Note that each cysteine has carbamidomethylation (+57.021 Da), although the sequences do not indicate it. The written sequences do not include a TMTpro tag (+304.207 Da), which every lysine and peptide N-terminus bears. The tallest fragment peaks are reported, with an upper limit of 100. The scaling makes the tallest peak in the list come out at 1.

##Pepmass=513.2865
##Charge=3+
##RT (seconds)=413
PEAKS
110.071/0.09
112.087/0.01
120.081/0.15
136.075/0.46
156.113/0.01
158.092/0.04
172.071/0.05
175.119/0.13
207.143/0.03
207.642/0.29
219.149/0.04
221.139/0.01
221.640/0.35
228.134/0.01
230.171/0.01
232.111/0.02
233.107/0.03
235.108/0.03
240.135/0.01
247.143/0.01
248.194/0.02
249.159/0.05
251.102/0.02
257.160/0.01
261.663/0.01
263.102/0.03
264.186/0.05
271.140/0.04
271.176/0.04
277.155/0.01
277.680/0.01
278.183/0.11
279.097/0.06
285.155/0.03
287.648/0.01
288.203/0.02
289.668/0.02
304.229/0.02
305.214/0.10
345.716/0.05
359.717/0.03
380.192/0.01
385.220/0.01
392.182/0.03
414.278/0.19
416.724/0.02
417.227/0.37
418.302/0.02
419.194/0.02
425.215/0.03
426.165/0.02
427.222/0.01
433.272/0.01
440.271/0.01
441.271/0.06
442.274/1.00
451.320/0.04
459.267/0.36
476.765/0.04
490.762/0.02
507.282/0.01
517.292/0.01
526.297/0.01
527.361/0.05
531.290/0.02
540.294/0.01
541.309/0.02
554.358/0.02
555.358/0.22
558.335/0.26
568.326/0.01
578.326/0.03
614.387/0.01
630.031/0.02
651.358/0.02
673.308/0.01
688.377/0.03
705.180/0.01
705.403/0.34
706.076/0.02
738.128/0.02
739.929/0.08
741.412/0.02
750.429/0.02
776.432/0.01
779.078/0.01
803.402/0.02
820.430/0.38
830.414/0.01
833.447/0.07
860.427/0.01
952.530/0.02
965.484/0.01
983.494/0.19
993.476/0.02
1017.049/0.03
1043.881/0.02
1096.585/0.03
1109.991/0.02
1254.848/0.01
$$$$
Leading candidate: HLYDFVGNIR [99%]
Chemical formula: C65[13C]7H109N17[15N]2O18
Precursor mass error: +0.2 ppm
Bonds covered: 8 of 9
Organism: Homo sapiens
Order not shown by the fragments: G7-N8
What each peak is:
442.274,b1
136.075,Y immonium
820.430,y7
417.227,b4 2+
459.267,y4
221.640,b1 2+
705.403,y6
558.335,y5
555.358,b2
983.494,y8
414.278,a1
120.081,F immonium
175.119,y1
278.183,b2 2+
305.214,cleaved tag
110.071,H immonium
833.447,b4
279.097,int YD
249.159,int LY-CO
527.361,a2
172.071,int GN
219.149,int FV-CO
271.140,int VGN
158.092,y1-NH3
271.176,y2-NH3
235.108,int DF-CO
359.717,b3 2+
285.155,int GNI
392.182,int LYD
1096.585,y9
263.102,int DF
688.377,y6-NH3
490.762,b5 2+
288.203,y2
419.194,int DFVG
541.309,y5-NH3
426.165,int YDF
803.402,y7-NH3
251.102,int YD-CO
531.290,b6-H2O 2+
965.484,y8-H2O
112.087,R-NH3 immonium
228.134,int NI
277.155,int LY
507.282,prec-H2O 3+
247.143,int FV
385.220,y3-NH3
540.294,b6 2+

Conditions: Species sampled: Homo sapiens. Recorded for this sample: run type: fraction series; material: spinal cord tissue; extract: high-pH reversed-phase peptide fraction; fraction: 06. Digestion enzyme: trypsin. These are HCD spectra acquired on Orbitrap Astral.